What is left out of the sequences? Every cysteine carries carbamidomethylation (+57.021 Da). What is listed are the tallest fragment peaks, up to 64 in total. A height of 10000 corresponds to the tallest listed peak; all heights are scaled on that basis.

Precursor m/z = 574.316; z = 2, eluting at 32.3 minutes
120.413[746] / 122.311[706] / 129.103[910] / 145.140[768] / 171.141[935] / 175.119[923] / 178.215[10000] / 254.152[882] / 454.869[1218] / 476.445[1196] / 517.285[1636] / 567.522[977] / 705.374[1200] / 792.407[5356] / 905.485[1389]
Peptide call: K(gg)LSECLKR, probability 99%
Formula: C47H86N16O15S; Backbone bonds with an ion: 4 of 7; Source protein: Apoptosis regulator BAX (BAX, Q07812); Species: Homo sapiens
Interpreted peaks:
y1	175.119
y5	705.374
y6	792.407
y7	905.485

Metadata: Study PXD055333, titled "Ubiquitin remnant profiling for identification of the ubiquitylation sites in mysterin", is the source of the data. In terms of species, the sample is from Homo sapiens. The proteins were cleaved with trypsin. The instrument in this experiment was Orbitrap Fusion Lumos; ions were fragmented by HCD.